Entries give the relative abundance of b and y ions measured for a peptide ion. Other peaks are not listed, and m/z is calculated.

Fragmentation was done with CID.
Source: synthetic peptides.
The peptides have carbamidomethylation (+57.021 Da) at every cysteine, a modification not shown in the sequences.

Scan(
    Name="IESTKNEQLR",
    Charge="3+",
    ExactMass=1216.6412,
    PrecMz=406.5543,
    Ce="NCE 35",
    msms=[
    (243.134, 90, "b2"),
    (330.166, 5, "b3"),
    (416.262, 5, "y3"),
    (444.749, 14, "y7²⁺"),
    (488.265, 5, "y8²⁺"),
    (552.786, 100, "y9²⁺"),
    (659.347, 10, "y5")
]
)

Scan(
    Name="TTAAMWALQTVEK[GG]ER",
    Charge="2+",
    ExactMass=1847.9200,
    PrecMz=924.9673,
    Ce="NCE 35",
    msms=[
    (304.162, 11, "y2"),
    (345.177, 7, "b4"),
    (476.217, 9, "b5"),
    (502.262, 4, "y7²⁺"),
    (546.299, 50, "y3"),
    (558.804, 2, "y8²⁺"),
    (594.323, 3, "y9²⁺"),
    (662.297, 20, "b6"),
    (675.342, 69, "y4"),
    (687.362, 10, "y10²⁺"),
    (733.334, 20, "b7"),
    (752.882, 8, "y11²⁺"),
    (773.390, 9, "b13²⁺"),
    (774.410, 51, "y5"),
    (788.401, 21, "y12²⁺"),
    (823.920, 23, "y13²⁺"),
    (837.911, 10, "b14²⁺"),
    (846.418, 21, "b8"),
    (874.443, 17, "y14²⁺"),
    (875.458, 100, "y6"),
    (974.476, 14, "b9"),
    (1003.517, 73, "y7"),
    (1075.524, 7, "b10"),
    (1116.601, 85, "y8"),
    (1174.593, 9, "b11"),
    (1187.638, 91, "y9"),
    (1303.635, 9, "b12"),
    (1373.717, 49, "y10"),
    (1504.758, 10, "y11"),
    (1545.773, 12, "b13"),
    (1575.795, 4, "y12"),
    (1674.816, 18, "b14")
]
)

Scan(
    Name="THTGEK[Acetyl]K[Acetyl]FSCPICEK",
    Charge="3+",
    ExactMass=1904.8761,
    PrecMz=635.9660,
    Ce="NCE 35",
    msms=[
    (239.114, 4, "b2"),
    (276.155, 7, "y2"),
    (323.665, 15, "y5²⁺"),
    (340.162, 4, "b3"),
    (348.669, 4, "b6²⁺"),
    (397.183, 2, "b4"),
    (403.680, 14, "y6²⁺"),
    (433.722, 47, "b7²⁺"),
    (436.186, 28, "y3"),
    (447.196, 23, "y7²⁺"),
    (507.256, 92, "b8²⁺"),
    (520.731, 26, "y8²⁺"),
    (526.226, 6, "b5"),
    (549.270, 6, "y4"),
    (550.772, 53, "b9²⁺"),
    (605.783, 19, "y9²⁺"),
    (630.788, 1, "b10²⁺"),
    (646.323, 100, "y5"),
    (679.314, 3, "b11²⁺"),
    (690.836, 9, "y10²⁺"),
    (696.331, 14, "b6"),
    (735.856, 28, "b12²⁺"),
    (755.357, 2, "y11²⁺"),
    (783.868, 2, "y12²⁺"),
    (806.354, 51, "y6"),
    (815.871, 30, "b13²⁺"),
    (834.392, 11, "y13²⁺"),
    (866.437, 35, "b7"),
    (880.393, 26, "b14²⁺"),
    (893.386, 92, "y7"),
    (1013.505, 17, "b8"),
    (1040.454, 44, "y8"),
    (1100.537, 5, "b9"),
    (1210.559, 4, "y9"),
    (1260.568, 6, "b10")
]
)

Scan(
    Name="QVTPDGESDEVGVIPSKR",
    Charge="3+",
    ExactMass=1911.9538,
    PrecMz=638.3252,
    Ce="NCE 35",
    msms=[
    (228.134, 3, "b2"),
    (244.153, 3, "y4²⁺"),
    (300.695, 3, "y5²⁺"),
    (329.182, 1, "b3"),
    (350.229, 1, "y6²⁺"),
    (378.740, 4, "y7²⁺"),
    (428.274, 7, "y8²⁺"),
    (487.299, 28, "y4"),
    (492.795, 4, "y9²⁺"),
    (593.825, 14, "y11²⁺"),
    (600.383, 13, "y5"),
    (658.346, 3, "y12²⁺"),
    (686.857, 19, "y13²⁺"),
    (699.451, 4, "y6"),
    (744.370, 9, "y14²⁺"),
    (756.473, 16, "y7"),
    (792.897, 100, "y15²⁺"),
    (843.421, 72, "y16²⁺")
]
)

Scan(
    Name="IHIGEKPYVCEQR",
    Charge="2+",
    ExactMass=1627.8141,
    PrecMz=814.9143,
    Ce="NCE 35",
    msms=[
    (251.150, 13, "b2"),
    (303.178, 8, "y2"),
    (364.234, 17, "b3"),
    (388.227, 2, "b7²⁺"),
    (421.256, 4, "b4"),
    (469.758, 1, "b8²⁺"),
    (540.269, 4, "y8²⁺"),
    (550.298, 18, "b5"),
    (592.251, 8, "y4"),
    (604.790, 2, "y9²⁺"),
    (663.829, 2, "b11²⁺"),
    (678.393, 20, "b6"),
    (689.843, 42, "y11²⁺"),
    (691.319, 6, "y5"),
    (727.858, 2, "b12²⁺"),
    (758.372, 19, "y12²⁺"),
    (775.446, 3, "b7"),
    (854.383, 2, "y6"),
    (938.509, 3, "b8"),
    (951.435, 100, "y7"),
    (1037.578, 7, "b9"),
    (1079.530, 28, "y8"),
    (1208.573, 4, "y9"),
    (1265.594, 42, "y10"),
    (1326.651, 10, "b11"),
    (1378.678, 22, "y11")
]
)

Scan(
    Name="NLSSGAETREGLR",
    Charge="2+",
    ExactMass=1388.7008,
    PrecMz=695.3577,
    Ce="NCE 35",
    msms=[
    (228.134, 21, "b2"),
    (315.166, 11, "b3"),
    (345.224, 89, "y3"),
    (366.212, 42, "y6²⁺"),
    (466.251, 5, "y8²⁺"),
    (474.267, 37, "y4"),
    (494.762, 11, "y9²⁺"),
    (530.257, 11, "b6"),
    (538.278, 32, "y10²⁺"),
    (581.794, 53, "y11²⁺"),
    (630.368, 16, "y5"),
    (638.336, 32, "y12²⁺"),
    (659.299, 16, "b7"),
    (731.416, 79, "y6"),
    (860.458, 5, "y7"),
    (916.448, 32, "b9"),
    (988.517, 11, "y9"),
    (1045.491, 100, "b10"),
    (1075.549, 11, "y10"),
    (1102.512, 37, "b11"),
    (1162.581, 11, "y11"),
    (1215.596, 68, "b12")
]
)

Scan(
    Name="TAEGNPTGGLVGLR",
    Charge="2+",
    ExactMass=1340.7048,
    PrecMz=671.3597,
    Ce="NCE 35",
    msms=[
    (288.203, 1, "y2"),
    (302.135, 4, "b3"),
    (345.224, 15, "y3"),
    (359.156, 1, "b4"),
    (435.264, 6, "y9²⁺"),
    (444.293, 9, "y4"),
    (473.199, 14, "b5"),
    (492.285, 2, "y10²⁺"),
    (557.377, 2, "y5"),
    (570.252, 1, "b6"),
    (585.317, 15, "y12²⁺"),
    (614.398, 8, "y6"),
    (620.836, 2, "y13²⁺"),
    (728.321, 1, "b8"),
    (772.468, 5, "y8"),
    (869.520, 100, "y9"),
    (898.427, 3, "b10"),
    (983.563, 7, "y10"),
    (997.495, 7, "b11"),
    (1040.585, 12, "y11"),
    (1167.600, 3, "b13"),
    (1169.627, 3, "y12")
]
)